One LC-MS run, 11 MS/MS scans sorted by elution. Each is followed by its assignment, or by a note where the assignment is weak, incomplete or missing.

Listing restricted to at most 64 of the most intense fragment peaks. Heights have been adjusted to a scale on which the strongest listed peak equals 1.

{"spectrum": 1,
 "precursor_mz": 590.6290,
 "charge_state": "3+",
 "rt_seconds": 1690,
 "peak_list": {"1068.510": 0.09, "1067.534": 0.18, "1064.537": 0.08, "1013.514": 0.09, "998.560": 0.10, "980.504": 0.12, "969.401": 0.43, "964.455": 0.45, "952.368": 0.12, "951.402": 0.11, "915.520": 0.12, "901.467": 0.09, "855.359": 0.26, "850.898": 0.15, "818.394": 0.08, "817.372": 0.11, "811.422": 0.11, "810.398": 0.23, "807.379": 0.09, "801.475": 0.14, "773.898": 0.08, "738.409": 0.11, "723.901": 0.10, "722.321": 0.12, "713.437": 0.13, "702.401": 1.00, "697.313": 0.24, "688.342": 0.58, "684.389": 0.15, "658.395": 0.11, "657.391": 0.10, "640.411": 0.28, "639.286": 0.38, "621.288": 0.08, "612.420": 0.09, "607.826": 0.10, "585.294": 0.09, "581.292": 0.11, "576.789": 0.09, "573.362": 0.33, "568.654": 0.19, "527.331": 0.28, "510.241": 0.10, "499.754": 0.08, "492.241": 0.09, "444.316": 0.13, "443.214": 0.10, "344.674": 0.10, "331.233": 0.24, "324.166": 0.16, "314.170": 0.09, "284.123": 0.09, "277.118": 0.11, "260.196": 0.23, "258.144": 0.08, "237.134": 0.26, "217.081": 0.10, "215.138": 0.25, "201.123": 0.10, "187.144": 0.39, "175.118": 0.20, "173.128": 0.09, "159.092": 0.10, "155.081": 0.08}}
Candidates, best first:
* VHSWETDNVEEIALK: medium, 75%
Neutral mass: 1768.865 Da
Fragment matches: y2+ (260.196); y3+ (331.233); y4+ (444.316); y5+ (573.362); y6+ (702.401); y7+ (801.475); y8+ (915.520); b2+ (237.134); b3+ (324.166); b4+ (510.241); b5+ (639.286); b7+ (855.359); b8+ (969.401); y6-H2O+ (684.389); y9-NH3+ (1013.514); b4-H2O+ (492.241); b6-H2O+ (722.321); b8-H2O+ (951.402); b8-NH3+ (952.368); int(TD) (217.081); int(EIA) (314.170); int(EEIA) (443.214); immonium W (159.092)

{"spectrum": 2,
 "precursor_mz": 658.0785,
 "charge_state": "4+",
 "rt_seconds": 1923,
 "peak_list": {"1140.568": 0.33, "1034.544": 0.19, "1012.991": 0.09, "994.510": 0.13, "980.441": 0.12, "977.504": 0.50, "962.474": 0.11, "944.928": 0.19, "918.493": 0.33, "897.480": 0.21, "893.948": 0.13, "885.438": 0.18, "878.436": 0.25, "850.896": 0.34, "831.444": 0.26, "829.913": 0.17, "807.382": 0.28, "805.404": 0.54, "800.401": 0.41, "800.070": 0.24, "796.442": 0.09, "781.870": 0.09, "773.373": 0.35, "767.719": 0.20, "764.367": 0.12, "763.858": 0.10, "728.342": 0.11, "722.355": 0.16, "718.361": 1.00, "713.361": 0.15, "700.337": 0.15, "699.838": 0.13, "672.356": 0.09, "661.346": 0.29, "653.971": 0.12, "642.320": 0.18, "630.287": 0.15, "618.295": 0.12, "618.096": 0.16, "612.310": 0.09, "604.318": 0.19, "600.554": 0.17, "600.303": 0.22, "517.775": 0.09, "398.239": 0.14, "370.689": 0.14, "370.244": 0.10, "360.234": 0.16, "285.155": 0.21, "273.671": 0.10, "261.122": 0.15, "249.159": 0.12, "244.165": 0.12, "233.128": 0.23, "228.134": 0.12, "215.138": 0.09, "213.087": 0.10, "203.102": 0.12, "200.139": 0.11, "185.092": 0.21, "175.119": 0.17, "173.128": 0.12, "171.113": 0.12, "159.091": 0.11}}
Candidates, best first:
* ETPYLTHQIFNSYHTEHELLR selected as M+1: high, 99%
Neutral mass: 2628.285 Da (M+1 peak)
Fragment matches: y1+ (175.119); y6+ (796.442); y7+ (897.480); y8+ (1034.544); y8++ (517.775); y11++ (699.838); y12++ (773.373); y13++ (829.913); y14++ (893.948); y15++ (962.474); y16++ (1012.991); y17+++ (713.361); y18+++ (767.719); y19+++ (800.070); y19++++ (600.303); b17+++ (700.337); y12-H2O++ (764.367); y14-NH3++ (885.438); b2-H2O+ (213.087); a2+ (203.102); int(PYLTH) (612.310); y19++++ iso1 (600.554); y19+++ iso1 (800.401)

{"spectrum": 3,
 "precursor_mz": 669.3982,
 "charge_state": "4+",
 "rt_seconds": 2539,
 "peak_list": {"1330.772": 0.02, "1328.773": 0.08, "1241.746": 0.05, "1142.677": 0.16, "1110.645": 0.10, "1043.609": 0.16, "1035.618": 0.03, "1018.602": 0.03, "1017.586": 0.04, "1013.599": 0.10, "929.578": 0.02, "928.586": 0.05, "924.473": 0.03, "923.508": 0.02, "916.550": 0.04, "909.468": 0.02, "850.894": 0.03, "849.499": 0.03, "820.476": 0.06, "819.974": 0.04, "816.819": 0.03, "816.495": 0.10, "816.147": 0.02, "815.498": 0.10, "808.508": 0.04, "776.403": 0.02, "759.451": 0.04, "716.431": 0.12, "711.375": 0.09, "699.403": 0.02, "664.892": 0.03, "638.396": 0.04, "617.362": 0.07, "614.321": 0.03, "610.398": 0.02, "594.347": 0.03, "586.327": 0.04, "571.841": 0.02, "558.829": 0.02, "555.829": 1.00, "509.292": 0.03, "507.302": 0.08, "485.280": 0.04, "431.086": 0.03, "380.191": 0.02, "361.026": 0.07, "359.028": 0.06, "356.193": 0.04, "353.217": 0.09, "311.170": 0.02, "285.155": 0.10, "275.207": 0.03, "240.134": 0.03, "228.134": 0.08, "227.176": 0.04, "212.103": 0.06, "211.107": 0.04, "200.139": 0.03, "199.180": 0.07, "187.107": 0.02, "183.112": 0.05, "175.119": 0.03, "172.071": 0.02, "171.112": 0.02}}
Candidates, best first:
* LNGIALRVPTPNVSVVDLVVNVEKK selected as M+1: high, 98%
Protein match: Glyceraldehyde-3-phosphate dehydrogenase (LOC107796678, A0A1S4AE99)
Neutral mass: 2673.564 Da (M+1 peak)
Fragment matches: y2+ (275.207); y5+ (617.362); y6+ (716.431); y7+ (815.498); y8+ (928.586); y9+ (1043.609); y10+ (1142.677); y10++ (571.841); y11+ (1241.746); y12+ (1328.773); y12++ (664.892); y15++ (819.974); y21+++ (759.451); y23+++ (816.147); b2+ (228.134); b3+ (285.155); y6-NH3+ (699.403); b2-NH3+ (211.107); b10-NH3+ (1018.602); a2+ (200.139); int(PNV) (311.170); int(NGIA) (356.193); y7+ iso1 (816.495); y15++ iso1 (820.476)

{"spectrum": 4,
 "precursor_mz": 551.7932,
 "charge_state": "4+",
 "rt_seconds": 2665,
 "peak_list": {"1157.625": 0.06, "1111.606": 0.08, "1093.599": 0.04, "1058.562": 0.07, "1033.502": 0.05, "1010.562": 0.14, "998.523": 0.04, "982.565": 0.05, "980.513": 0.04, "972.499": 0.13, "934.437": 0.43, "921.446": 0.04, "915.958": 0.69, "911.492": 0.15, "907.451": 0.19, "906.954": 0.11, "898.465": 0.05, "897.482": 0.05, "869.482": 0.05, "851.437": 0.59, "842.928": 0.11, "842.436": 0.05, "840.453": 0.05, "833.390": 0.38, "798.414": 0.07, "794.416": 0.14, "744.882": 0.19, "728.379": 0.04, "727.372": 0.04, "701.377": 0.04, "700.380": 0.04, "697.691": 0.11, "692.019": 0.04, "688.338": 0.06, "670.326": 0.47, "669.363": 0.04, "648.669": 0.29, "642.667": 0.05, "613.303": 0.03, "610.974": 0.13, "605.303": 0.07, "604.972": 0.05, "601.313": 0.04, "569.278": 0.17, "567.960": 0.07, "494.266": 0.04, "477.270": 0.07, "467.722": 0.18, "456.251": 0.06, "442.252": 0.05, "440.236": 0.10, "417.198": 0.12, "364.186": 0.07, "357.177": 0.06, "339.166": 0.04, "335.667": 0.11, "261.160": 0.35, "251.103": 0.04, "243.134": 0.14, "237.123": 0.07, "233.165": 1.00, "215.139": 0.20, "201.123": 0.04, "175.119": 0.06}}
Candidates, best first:
* IFLENVIRDAVTYTEH(cam)AR: medium, 70%
Neutral mass: 2203.144 Da
Fragment matches: y1+ (175.119); y3+ (440.236); y4+ (569.278); y5+ (670.326); y5++ (335.667); y6+ (833.390); y6++ (417.198); y7+ (934.437); y7++ (467.722); y8+ (1033.502); y11++ (688.338); y12++ (744.882); y13++ (794.416); y14++ (851.437); y14+++ (567.960); y15++ (915.958); y15+++ (610.974); y16++ (972.499); y16+++ (648.669); y17+++ (697.691); b2+ (261.160); y14-H2O++ (842.436); y14-NH3++ (842.928); y15-H2O++ (906.954); y15-NH3++ (907.451); a2+ (233.165); int(VT) (201.123); int(LE-CO) (215.139); int(LE) (243.134); int(LEN-H2O) (339.166); int(LEN) (357.177); int(VTY) (364.186)

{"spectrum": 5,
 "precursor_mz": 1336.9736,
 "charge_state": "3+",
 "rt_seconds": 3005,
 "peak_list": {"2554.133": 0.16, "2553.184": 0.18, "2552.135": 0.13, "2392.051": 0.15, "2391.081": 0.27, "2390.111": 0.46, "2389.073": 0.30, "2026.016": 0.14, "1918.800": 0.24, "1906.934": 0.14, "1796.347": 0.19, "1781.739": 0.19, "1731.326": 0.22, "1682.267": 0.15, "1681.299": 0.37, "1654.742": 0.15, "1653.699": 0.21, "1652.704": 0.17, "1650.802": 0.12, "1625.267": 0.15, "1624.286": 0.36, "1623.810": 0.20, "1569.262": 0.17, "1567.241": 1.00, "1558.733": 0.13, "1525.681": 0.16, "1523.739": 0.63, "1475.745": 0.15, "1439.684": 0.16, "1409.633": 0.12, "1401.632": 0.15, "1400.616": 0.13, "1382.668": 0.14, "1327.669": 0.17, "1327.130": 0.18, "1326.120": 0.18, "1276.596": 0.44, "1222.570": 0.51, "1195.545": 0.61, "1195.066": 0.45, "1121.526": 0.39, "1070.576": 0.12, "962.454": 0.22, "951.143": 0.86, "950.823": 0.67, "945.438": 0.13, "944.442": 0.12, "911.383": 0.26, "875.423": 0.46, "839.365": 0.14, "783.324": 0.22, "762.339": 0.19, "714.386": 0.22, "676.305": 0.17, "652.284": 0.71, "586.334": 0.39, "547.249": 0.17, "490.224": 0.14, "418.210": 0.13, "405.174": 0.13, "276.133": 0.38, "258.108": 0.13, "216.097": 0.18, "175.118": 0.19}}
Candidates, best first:
* AAFQETNISPANLVYPLFIHEGEEDTPIGAMPGC(cam)YR selected as M+1: high, 99%
Neutral mass: 4007.899 Da (M+1 peak)
Fragment matches: y1+ (175.118); y5+ (652.284); y6+ (783.324); y8+ (911.383); y10+ (1121.526); y11+ (1222.570); y15+ (1652.704); y16+ (1781.739); y17+ (1918.800); y21+ (2389.073); y21++ (1195.066); y22+ (2552.135); y22++ (1276.596); y23++ (1326.120); y24++ (1382.668); y25++ (1439.684); y27++ (1523.739); y28++ (1567.241); y29++ (1623.810); y31++ (1731.326); b4+ (418.210); b5+ (547.249); b7+ (762.339); b8+ (875.423); b9+ (962.454); y28-NH3++ (1558.733); b9-H2O+ (944.442); b9-NH3+ (945.438); b24-H2O++ (1327.130); b29-NH3++ (1569.262); int(TN) (216.097); int(QE) (258.108); int(FQ) (276.133); int(FQE) (405.174); y15+ iso1 (1653.699)

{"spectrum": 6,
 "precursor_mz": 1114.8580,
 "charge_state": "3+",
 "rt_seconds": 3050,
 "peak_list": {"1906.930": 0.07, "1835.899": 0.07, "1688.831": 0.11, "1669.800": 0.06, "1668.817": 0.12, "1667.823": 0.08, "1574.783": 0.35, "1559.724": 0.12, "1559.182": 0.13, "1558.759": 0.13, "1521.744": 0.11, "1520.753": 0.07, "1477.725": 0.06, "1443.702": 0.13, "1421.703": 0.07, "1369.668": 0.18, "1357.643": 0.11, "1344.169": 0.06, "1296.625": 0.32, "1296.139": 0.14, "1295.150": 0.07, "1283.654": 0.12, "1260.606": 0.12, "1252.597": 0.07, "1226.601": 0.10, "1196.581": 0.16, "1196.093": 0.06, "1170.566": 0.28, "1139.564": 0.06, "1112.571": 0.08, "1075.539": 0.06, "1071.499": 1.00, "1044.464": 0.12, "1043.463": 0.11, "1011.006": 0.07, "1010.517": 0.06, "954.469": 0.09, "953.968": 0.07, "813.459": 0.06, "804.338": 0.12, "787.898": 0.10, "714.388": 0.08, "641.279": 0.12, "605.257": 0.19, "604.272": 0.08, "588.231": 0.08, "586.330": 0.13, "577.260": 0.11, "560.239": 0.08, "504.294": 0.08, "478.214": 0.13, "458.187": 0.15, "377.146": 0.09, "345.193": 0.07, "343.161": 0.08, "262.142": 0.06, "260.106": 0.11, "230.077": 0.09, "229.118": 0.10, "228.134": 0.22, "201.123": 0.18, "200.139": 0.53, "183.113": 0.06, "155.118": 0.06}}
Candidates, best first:
* NIDN(deam)FFAENEQLAFNPGHIVPGLYYSEDK: fairly high, 90%
* N(deam)IDNFFAENEQLAFNPGHIVPGLYYSEDK: very low, 5%
Same sequence; the site is what is uncertain.
Mass error: +0.1 ppm
Neutral mass: 3341.552 Da
Fragment matches, taking the likeliest candidate: y2+ (262.142); y4+ (478.214); y5+ (641.279); y6+ (804.338); y9+ (1071.499); y10+ (1170.566); y11+ (1283.654); y13+ (1477.725); y14+ (1574.783); y14++ (787.898); y15+ (1688.831); y16+ (1835.899); y17+ (1906.930); y17++ (953.968); y18++ (1010.517); y21++ (1196.093); y22++ (1260.606); y23++ (1296.139); y24++ (1369.668); b2+ (228.134); b3+ (343.161); b4+ (458.187); b5+ (605.257); b5-NH3+ (588.231); a2+ (200.139); a5+ (577.260); int(ID-CO) (201.123); int(ID) (229.118); int(PGHIV) (504.294); y17++ iso1 (954.469)

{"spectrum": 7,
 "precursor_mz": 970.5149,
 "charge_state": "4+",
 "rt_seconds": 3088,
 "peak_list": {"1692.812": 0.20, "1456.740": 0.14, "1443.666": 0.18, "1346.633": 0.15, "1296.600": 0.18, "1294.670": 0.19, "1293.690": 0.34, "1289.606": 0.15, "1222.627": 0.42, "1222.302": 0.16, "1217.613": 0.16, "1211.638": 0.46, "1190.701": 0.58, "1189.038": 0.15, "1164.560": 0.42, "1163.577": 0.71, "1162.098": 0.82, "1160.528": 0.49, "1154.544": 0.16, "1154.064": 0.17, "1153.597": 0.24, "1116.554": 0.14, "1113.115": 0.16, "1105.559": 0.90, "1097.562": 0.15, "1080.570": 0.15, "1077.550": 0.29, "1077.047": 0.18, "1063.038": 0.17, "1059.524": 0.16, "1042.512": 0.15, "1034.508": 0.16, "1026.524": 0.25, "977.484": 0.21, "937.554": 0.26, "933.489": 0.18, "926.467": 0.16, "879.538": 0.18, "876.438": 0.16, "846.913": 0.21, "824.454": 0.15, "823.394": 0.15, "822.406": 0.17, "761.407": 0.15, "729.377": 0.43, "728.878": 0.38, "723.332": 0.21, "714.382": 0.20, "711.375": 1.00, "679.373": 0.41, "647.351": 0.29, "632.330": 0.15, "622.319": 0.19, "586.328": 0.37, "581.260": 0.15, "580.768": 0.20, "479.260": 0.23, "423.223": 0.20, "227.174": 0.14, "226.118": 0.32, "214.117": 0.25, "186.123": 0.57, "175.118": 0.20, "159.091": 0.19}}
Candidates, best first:
* NVPLRVTVGENNYVIGTLSAEERPQLMFDLVFEK selected as M+1: fairly high, 90%
Protein match: Histone deacetylase HDT1-like (LOC104212464, A0A1U7VDX6)
Neutral mass: 3878.030 Da (M+1 peak)
Fragment matches: y3+ (423.223); y15++ (926.467); y17++ (1026.524); y18++ (1077.047); y19++ (1105.559); y20++ (1162.098); y21++ (1211.638); y32+++ (1222.302); b2+ (214.117); b8+ (879.538); b12+ (1293.690); b12++ (647.351); b13+ (1456.740); b13++ (728.878); y20-NH3++ (1153.597); a2+ (186.123); b13++ iso1 (729.377); y18++ iso1 (1077.550); y32+++ iso1 (1222.627)

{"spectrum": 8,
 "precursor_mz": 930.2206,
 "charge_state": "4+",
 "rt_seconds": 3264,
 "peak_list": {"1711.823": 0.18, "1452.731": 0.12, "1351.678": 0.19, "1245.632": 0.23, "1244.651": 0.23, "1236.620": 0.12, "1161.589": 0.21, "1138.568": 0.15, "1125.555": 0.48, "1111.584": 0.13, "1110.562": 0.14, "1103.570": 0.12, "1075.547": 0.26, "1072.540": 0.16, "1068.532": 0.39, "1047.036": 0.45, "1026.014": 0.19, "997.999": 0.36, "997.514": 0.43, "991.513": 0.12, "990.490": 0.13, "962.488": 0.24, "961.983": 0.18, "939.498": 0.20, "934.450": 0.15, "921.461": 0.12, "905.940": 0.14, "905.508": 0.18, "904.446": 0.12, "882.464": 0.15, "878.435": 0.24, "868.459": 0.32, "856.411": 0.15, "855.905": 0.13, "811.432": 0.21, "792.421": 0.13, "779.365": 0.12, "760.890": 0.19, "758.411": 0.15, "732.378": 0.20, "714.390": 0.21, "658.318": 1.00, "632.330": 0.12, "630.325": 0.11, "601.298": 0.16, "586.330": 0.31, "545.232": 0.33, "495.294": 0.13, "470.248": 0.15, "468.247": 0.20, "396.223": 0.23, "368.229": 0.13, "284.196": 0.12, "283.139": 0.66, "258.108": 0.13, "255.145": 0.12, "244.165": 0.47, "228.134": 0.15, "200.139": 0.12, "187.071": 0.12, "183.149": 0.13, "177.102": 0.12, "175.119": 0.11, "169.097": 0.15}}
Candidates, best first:
* AKHMEQHYLLSGDAEGVIILWEYSLVDEKWR selected as M+2: low, 45%
Neutral mass: 3716.853 Da (M+2 peak)
Fragment matches: y1+ (175.119); b2+ (200.139); b4+ (468.247); b9+ (1138.568); b15++ (855.905); b18++ (990.490); b19++ (1047.036); b20++ (1103.570); y4-NH3+ (601.298); a9+ (1110.562); b15++ iso1 (856.411)

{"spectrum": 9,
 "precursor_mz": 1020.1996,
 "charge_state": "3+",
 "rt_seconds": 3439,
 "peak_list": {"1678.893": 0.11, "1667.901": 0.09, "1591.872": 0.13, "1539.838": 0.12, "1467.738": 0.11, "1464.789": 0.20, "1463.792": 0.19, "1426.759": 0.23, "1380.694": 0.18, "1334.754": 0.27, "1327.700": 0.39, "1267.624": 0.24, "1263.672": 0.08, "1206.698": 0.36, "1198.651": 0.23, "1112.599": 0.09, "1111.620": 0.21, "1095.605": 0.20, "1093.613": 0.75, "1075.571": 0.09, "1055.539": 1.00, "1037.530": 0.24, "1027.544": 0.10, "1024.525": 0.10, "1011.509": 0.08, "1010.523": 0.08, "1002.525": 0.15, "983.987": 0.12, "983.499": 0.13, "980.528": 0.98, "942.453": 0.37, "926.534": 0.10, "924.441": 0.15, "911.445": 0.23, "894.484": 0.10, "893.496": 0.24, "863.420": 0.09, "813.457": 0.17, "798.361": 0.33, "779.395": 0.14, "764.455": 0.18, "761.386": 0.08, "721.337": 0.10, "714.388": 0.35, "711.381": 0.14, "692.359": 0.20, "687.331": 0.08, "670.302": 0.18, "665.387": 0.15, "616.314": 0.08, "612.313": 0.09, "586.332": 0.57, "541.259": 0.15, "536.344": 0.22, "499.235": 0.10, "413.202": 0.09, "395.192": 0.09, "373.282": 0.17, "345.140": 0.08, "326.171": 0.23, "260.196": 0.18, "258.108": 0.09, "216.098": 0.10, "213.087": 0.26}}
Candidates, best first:
* (cam)-KYETLSYLPDLSQEQLLSEVEYLLK: very low, 35%
* K(cam)YETLSYLPDLSQEQLLSEVEYLLK: very low, 25%
* KYE(cam)TLSYLPDLSQEQLLSEVEYLLK: very low, 5%
Same sequence; the site is what is uncertain.
Neutral mass: 3057.577 Da
Fragment matches, taking the likeliest candidate: y2+ (260.196); y3+ (373.282); y4+ (536.344); y5+ (665.387); y6+ (764.455); y7+ (893.496); y8+ (980.528); y9+ (1093.613); y10+ (1206.698); y11+ (1334.754); y12+ (1463.792); y13+ (1591.872); y14+ (1678.893); y17++ (1002.525); b5+ (692.359); b6+ (779.395); b7+ (942.453); b8+ (1055.539); b10+ (1267.624); b11+ (1380.694); b12+ (1467.738); b16++ (983.499); b6-H2O+ (761.386); b7-H2O+ (924.441); b8-H2O+ (1037.530); a8+ (1027.544); int(PD) (213.087); int(SQ) (216.098); int(QE) (258.108); int(LPD) (326.171); int(SQE) (345.140); int(PDLS) (413.202); int(PDLSQ) (541.259); int(PDLSQE) (670.302); y12+ iso1 (1464.789)

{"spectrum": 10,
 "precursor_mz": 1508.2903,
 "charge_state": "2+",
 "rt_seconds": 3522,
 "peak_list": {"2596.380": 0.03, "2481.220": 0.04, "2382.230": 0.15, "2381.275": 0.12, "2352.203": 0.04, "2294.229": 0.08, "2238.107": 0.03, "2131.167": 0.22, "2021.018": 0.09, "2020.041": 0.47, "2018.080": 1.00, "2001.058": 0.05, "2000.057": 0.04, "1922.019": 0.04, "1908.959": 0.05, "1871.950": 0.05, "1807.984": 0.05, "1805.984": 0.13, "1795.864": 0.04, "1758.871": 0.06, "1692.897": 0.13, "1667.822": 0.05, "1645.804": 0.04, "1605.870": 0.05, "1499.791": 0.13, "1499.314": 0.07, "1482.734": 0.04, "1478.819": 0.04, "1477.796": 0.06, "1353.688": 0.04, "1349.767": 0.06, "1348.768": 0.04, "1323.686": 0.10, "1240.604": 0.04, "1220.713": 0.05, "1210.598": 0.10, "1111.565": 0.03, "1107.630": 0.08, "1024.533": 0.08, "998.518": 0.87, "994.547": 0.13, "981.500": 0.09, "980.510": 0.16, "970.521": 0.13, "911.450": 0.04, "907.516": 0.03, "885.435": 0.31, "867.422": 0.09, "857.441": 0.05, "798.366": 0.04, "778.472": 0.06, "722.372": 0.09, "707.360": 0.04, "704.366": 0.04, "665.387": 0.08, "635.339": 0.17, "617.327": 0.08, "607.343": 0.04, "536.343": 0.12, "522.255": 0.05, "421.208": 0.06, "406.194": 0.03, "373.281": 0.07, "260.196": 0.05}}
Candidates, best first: no confident match
Neutral mass: 3014.566 Da

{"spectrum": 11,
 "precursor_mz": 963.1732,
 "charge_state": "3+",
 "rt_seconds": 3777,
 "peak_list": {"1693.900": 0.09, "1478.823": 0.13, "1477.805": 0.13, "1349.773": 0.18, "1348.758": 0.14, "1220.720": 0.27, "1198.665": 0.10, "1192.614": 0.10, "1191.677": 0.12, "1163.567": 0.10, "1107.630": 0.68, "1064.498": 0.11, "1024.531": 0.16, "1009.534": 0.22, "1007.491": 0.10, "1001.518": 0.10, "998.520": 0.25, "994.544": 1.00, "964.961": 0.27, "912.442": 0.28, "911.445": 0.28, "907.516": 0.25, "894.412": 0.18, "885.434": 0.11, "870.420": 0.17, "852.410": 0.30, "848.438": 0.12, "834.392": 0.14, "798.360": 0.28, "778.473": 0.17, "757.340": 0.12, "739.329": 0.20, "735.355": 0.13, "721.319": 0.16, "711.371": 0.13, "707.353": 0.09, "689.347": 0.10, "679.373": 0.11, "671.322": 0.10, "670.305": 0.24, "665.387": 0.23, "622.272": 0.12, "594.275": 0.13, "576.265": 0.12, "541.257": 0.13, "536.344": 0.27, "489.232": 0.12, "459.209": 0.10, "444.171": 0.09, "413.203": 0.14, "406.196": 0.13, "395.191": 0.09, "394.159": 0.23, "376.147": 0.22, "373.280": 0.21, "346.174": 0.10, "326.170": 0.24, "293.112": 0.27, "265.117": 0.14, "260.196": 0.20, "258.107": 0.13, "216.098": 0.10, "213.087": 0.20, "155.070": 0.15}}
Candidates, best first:
* YETLSYLPDLSQEQLLSE(me)VEYLLK: low, 50%
* YETLSYLPDLSQEQLLSEVE(me)YLLK: very low, 20%
Same sequence; the site is what is uncertain.
Neutral mass: 2886.498 Da
Fragment matches, taking the likeliest candidate: y2+ (260.196); y3+ (373.280); y4+ (536.344); y5+ (665.387); y7+ (907.516); y8+ (994.544); y9+ (1107.630); y10+ (1220.720); y11+ (1348.758); y12+ (1477.805); y17++ (1009.534); b2+ (293.112); b3+ (394.159); b5+ (594.275); b6+ (757.340); b7+ (870.420); b3-H2O+ (376.147); b4-H2O+ (489.232); b5-H2O+ (576.265); b6-H2O+ (739.329); b7-H2O+ (852.410); b9-H2O+ (1064.498); a2+ (265.117); int(PD) (213.087); int(SQ) (216.098); int(QE) (258.107); int(LPD) (326.170); int(EYL) (406.196); int(PDLS) (413.203); int(SE(me)VE) (459.209); int(PDLSQ) (541.257); int(PDLSQE) (670.305); y11+ iso1 (1349.773)

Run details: Source species: Nicotiana benthamiana. Agroinfiltrated leaves; biotin-labelled proteins enriched on streptavidin beads, or GFP-fusions immunoprecipitated with anti-GFP nanobody beads; on-bead or S-trap trypsin digestion; C18 nanoLC, Q Exactive Plus positive mode, top-10 DDA. Recorded for this sample: material: leaf; treatment: vehicle (DMSO). Digest: trypsin. Ions fragmented via HCD.